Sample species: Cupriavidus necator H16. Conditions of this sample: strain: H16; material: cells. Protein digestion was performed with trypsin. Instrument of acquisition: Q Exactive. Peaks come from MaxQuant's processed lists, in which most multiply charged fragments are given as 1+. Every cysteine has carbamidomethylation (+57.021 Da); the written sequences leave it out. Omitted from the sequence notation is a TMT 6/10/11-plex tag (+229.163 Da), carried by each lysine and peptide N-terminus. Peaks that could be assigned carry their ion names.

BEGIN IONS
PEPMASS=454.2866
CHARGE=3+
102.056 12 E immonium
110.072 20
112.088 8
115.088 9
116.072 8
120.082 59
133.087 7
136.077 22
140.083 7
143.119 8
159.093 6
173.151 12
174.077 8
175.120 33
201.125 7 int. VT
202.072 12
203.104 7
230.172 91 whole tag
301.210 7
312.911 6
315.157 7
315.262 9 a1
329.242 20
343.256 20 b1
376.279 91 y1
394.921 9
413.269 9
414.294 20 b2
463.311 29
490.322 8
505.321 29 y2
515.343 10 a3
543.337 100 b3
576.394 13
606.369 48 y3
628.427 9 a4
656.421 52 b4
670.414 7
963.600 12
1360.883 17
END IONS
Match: IAELVTEK
Conf.: confident, 99%
Competing matches: nothing close
PTMs: only the fixed ones | Calculated mass: 1359.8379 Da | Precursor mass error: +0.0 ppm | Intensity explained: 57% | Bond coverage: 7 of 7 | Protein: DNA gyrase subunit A (gyrA, Q0KDI5) | Protein positions: 277-284